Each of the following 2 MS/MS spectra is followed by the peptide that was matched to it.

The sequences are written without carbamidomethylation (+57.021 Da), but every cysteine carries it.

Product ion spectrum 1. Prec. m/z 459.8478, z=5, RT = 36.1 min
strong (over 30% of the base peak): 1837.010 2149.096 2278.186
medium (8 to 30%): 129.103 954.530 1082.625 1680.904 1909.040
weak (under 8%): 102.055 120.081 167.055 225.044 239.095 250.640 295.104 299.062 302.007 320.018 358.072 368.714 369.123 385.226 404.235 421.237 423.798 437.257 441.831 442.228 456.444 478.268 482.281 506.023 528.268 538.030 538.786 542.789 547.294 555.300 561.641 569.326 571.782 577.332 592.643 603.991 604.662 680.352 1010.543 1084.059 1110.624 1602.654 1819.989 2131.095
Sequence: KEEVEFRSHAKFAGPRPRGP
ID confidence: very likely, 90%
Modified residues: none | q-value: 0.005 | Organism: Mus musculus | Residues whose order the peaks leave open: F6-H9, G14-P20
What each peak is: 368.714 is y7^2+; 404.235 is y8^2+; 954.530 is y9; 1082.625 is y10; 577.332 is y11^2+; 385.226 is y11^3+; 1680.904 is y15; 603.991 is y16^3+; 1909.040 is y17; 1084.059 is y19^2+; 571.782 is b9^2+; 1010.543 is y18-H2O^2+; 2149.096 is y19-H2O; 456.444 is p-NH3^5+; 528.268 is internal FRSH; 102.055 is immonium E; 120.081 is immonium F

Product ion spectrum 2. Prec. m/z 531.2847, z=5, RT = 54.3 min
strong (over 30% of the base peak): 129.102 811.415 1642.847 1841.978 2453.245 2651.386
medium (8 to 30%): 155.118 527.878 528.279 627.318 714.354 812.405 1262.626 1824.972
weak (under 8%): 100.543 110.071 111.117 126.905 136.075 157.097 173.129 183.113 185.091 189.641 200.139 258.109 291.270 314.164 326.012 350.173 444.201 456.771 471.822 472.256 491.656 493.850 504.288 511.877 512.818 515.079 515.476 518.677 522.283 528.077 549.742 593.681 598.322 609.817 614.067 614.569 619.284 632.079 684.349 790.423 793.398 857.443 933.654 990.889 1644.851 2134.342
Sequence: KAPSGRM[+15.9949]SVLKNLQSLDPSHRISD
ID confidence: very likely, 85%
Modified residues: oxidation on M7 | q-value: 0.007 | Organism: Mus musculus | Residues whose order the peaks leave open: P3-L10, K11-N12, L13-D17, H20-D24
What each peak is: 627.318 is y5; 314.164 is y5^2+; 714.354 is y6; 811.415 is y7; 684.349 is y12^2+; 2453.245 is y22; 1262.626 is y23^2+; 200.139 is b2; 522.283 is b10^2+; 1841.978 is b17; 472.256 is y4-H2O; 793.398 is y7-H2O; 619.284 is y11-NH3^2+; 183.113 is b2-NH3; 1824.972 is b17-NH3; 527.878 is p-NH3^5+; 157.097 is internal PS-CO; 185.091 is internal PS; 110.071 is immonium H; 528.077 is p-NH3^5+ iso1; 528.279 is p-NH3^5+ iso2

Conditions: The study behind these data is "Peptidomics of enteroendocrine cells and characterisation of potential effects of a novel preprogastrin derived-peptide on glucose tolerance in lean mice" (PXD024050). Sample: Mus musculus. The peptides went into the measurement without being digested by a protease. Tandem mass spectra were obtained on Q Exactive.